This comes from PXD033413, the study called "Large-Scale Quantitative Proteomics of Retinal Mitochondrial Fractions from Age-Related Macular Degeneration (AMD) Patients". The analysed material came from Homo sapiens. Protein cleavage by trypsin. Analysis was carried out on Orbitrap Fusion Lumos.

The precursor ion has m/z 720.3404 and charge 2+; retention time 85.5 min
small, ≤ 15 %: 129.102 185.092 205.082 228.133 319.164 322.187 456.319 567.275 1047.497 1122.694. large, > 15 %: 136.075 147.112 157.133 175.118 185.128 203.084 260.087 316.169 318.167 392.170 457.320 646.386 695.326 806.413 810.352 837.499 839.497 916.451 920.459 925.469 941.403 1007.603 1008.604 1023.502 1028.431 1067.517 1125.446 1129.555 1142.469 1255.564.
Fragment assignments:
- a2, 157.13
- y1, 175.12
- b2, 185.13
- IN internal, 228.13
- y2, 322.19
- y4, 567.28
- y5, 695.33
- y6, 810.35
- y7, 941.40
- y8, 1028.43
- y9-NH3, 1125.45
- y9, 1142.47
- y10, 1255.56
Proposed peptide: ALINSMDQNMFR [99%]
Elemental formula: C60H98N18O19S2; Explained intensity: 45%; Bonds covered: 9 of 11; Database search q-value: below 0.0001; Source protein: Protein kinase C theta type (PRKCQ, Q04759); Protein's organism: Homo sapiens; Residues whose order the peaks leave open: A1-L2, N9-M10